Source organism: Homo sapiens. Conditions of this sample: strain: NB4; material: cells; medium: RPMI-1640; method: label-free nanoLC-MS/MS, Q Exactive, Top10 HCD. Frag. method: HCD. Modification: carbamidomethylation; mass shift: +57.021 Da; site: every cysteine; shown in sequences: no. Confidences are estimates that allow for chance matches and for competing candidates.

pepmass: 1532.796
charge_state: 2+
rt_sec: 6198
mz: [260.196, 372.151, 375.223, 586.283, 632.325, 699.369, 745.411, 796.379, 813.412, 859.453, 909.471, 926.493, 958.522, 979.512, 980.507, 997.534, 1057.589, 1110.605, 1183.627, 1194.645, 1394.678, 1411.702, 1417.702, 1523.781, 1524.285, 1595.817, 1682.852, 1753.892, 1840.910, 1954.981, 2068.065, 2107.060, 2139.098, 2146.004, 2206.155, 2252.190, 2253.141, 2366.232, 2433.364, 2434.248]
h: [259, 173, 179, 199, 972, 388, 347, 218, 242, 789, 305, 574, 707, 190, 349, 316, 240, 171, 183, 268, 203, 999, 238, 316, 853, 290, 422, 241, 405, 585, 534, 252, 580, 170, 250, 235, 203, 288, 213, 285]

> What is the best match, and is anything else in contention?
TIQENLNLALNSASAIGCHVVNIGAEDLK (prob. 99%)

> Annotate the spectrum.
260.20 is y2 | 372.15 is int QEN | 375.22 is y3 | 586.28 is b5 | 632.33 is y6 | 699.37 is b6 | 745.41 is y7 | 796.38 is b7-NH3 | 813.41 is b7 | 859.45 is y8 | 909.47 is b8-NH3 | 926.49 is b8 | 958.52 is y9 | 979.51 is b9-H2O | 980.51 is b9-NH3 | 997.53 is b9 | 1057.59 is y10 | 1110.61 is b10 | 1183.63 is y23++ | 1194.65 is y11 | 1394.68 is y13-NH3 | 1411.70 is y13 | 1523.78 is parent-H2O++ | 1524.29 is parent-NH3++ | 1595.82 is y15 | 1682.85 is y16 | 1753.89 is y17 | 1840.91 is y18 | 1954.98 is y19 | 2068.07 is y20 | 2107.06 is b20 | 2139.10 is y21 | 2206.16 is b21 | 2252.19 is y22 | 2366.23 is y23